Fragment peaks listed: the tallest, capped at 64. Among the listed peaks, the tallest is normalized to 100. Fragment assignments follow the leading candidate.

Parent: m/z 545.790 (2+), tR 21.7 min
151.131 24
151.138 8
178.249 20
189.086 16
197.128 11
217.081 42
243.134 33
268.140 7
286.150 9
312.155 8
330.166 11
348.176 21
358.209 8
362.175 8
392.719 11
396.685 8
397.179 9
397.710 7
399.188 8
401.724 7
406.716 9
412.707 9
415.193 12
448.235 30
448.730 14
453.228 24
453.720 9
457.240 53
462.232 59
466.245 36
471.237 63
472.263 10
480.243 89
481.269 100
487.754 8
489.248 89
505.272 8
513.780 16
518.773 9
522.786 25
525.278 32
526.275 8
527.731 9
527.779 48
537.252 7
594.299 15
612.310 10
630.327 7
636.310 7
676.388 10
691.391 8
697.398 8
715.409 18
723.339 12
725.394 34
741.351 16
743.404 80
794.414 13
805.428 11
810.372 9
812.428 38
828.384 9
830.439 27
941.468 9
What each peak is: 348.176 y3 | 676.388 y6 | 805.428 y7 | 481.269 y8 2+ | 286.150 b2 | 415.193 b3 | 743.404 b6 | 830.439 b7 | 480.243 b8 2+ | 243.134 y2-H2O | 330.166 y3-H2O | 472.263 y8-H2O 2+ | 268.140 b2-H2O | 397.179 b3-H2O | 525.278 b4-H2O | 612.310 b5-H2O | 725.394 b6-H2O | 812.428 b7-H2O | 406.716 b7-H2O 2+ | 941.468 b8-H2O | 471.237 b8-H2O 2+ | 715.409 a6 | 189.086 int. SE-CO | 217.081 int. SE
Likeliest peptide: EREKSISEL
Estimated confidence: firm, 99%
Molecular formula: C45H79N13O18
Bond coverage: 6 of 8
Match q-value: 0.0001
From protein: Centromere protein F (CENPF, P49454)
Residues: 1006-1014
Neutral mass: 1089.565 Da
Order not shown by the fragments: K4-I6

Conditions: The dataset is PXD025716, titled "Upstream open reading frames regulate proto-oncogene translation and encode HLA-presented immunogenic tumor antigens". organism=Homo sapiens. Conditions of this sample: material: CD34-enriched hematopoietic progenitor cells from mobilized blood; clinical group: benign (no hematological malignancy); extract: HLA class I peptides (W6/32 immunoaffinity); method: nano-LC-MS/MS, Orbitrap Fusion Lumos, CID, positive. Was there a digestion step? No, the peptides were measured without protease treatment. Peptides were fragmented with CID.